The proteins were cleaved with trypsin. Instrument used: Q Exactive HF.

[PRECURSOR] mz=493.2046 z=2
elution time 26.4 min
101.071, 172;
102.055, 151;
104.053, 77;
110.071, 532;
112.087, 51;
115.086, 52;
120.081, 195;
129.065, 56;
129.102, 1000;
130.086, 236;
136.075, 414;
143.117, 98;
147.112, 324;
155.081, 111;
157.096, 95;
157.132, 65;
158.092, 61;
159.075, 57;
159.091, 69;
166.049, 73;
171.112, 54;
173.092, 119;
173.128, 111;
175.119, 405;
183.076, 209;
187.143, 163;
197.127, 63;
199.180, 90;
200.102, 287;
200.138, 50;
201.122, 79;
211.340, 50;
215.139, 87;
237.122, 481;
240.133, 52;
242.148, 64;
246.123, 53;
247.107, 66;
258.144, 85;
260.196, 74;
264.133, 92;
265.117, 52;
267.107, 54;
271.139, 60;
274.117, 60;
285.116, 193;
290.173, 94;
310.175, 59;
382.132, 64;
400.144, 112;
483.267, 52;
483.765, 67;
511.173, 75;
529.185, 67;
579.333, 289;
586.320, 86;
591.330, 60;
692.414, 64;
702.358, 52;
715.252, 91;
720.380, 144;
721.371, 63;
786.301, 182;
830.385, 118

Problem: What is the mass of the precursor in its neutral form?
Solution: 984.395 Da, from (m/z − 1.00728) × 2.

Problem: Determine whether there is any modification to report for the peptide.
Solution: No, nothing to report.

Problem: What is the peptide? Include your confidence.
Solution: AQAWEEHD
Confidence: 0.90

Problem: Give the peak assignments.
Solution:
y3 400.144
y4 529.185
y6 786.301
b2 200.102
b3 271.139
y3-H2O 382.132
y4-H2O 511.173
b2-NH3 183.076
immonium Q 101.071
immonium E 102.055
immonium H 110.071
immonium W 159.091

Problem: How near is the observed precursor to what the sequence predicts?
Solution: Computed m/z 493.2041, giving +0.9 ppm error.

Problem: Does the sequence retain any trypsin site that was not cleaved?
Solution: Missed sites: 0.